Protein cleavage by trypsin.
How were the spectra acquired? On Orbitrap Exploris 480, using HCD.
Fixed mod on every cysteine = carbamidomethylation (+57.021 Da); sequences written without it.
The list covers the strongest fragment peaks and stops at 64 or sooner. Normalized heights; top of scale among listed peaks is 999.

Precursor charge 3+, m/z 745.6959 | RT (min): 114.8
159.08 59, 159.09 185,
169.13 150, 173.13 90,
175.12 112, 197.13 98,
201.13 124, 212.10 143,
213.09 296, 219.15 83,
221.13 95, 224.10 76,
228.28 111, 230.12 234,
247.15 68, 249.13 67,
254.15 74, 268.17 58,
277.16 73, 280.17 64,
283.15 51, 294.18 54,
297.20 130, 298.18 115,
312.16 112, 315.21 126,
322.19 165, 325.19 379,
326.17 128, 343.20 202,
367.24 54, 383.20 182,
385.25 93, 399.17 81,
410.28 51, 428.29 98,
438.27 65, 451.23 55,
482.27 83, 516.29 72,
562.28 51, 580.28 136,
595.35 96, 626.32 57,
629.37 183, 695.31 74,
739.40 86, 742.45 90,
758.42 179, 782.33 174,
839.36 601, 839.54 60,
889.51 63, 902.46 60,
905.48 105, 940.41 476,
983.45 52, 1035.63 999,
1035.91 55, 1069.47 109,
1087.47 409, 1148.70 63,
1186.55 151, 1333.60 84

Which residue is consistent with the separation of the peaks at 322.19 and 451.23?
With a residue mass of 129.04, glutamate (E) matches the gap of 129.04.

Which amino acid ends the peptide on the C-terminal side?
R, that is, arginine.

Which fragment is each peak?
- y1 +R, 175.12
- y2 +F, 322.19
- y3 +E, 451.23
- y4 +E, 580.28
- y5 +D, 695.31
- y6 +S, 782.33
- y7 +G, 839.36
- y8 +T, 940.41
- y9 +F, 1087.47
- y10 +V, 1186.55
- y11 +F, 1333.60
- b7, 626.32
- b8 +L, 739.40
- b9 +Y, 902.46
- y9-H2O, 1069.47
- b3-H2O, 224.10
- internal-PVA, 268.17
- internal-PVAD, 383.20
- internal-PVADV, 482.27
- internal-PVADVL, 595.35

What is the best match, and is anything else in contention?
GSPVADVLYFVFTGSDEEFR
Probability: 99%
Next best: n/a

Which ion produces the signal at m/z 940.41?
The signal at m/z 940.41 is annotated y8: the last 8 residues (TGSDEEFR), charge 1+.

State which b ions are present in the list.
b7, b8 and b9.

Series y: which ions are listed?
y1, y2, y3, y4, y5, y6, y7, y8, y9, y10 and y11.